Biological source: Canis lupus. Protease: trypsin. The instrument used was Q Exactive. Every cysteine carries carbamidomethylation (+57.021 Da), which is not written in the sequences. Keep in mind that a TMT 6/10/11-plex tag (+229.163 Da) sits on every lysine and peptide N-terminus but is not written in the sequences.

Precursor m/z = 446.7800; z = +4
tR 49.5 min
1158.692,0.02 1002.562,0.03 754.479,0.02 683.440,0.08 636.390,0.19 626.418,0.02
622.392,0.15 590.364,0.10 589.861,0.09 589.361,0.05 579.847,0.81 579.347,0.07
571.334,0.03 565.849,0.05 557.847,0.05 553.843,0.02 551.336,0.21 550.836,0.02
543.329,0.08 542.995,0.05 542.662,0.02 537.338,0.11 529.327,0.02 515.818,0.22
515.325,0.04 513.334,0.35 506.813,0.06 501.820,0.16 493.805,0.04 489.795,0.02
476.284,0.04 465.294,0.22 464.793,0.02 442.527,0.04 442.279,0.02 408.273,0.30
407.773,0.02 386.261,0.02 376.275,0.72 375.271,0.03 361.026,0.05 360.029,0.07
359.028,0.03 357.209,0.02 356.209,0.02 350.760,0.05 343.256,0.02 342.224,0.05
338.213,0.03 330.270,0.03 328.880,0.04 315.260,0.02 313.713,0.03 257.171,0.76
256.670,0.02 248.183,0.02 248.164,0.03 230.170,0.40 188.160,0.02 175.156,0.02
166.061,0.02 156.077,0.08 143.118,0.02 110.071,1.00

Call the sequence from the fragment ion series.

The 4+ precursor at m/z 446.7800 corresponds to a neutral mass of 1783.091 Da.

y ions: C-terminus first, starting mass water plus a proton (19.018):
y1 376.275: +357.257 = K(+229.16)
y2 513.334: +137.059 = H
y3 626.418: +113.084 = L/I
y4 683.440: +57.022 = G
y5 754.479: +71.039 = A
Step from the final y ion to the whole peptide (MH+): 1029.62 = an unassigned stretch

The b ladder begins at 1.007 (a proton) and is read from the N-terminus:
b1 343.256: +342.249 = L/I with the terminal +229.16
b(n) 1158.692: +815.436 = an unassigned stretch
Step from the final b ion to the whole peptide (MH+ - H2O): 607.40 = an unassigned stretch

Joining the ladders at b 343.256 and y 754.479: 687.37 = an unassigned stretch

From these steps alone: L{687.37}AGLHK. Mass does not tell L from I, so L stands for either.

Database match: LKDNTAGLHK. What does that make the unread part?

687.37 = K[+229.1629]DNT (calculated 687.375)
Calculated mass 1783.092 Da; observed 1783.091 Da.

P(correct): 0.99
Annotated peaks: 376.275 (y1) | 513.334 (y2) | 257.171 (y2++) | 626.418 (y3) | 313.713 (y3++) | 683.440 (y4) | 342.224 (y4++) | 754.479 (y5) | 343.256 (b1) | 350.760 (b2++) | 408.273 (b3++) | 465.294 (b4++) | 515.818 (b5++) | 551.336 (b6++) | 1158.692 (b7) | 579.847 (b7++) | 636.390 (b8++) | 476.284 (y7-H2O++) | 506.813 (b5-H2O++) | 571.334 (b7-NH3++) | 315.260 (a1) | 442.279 (prec-H2O++++) | 442.527 (prec-NH3++++) | 110.071 (imm. H) | 230.170 (whole tag)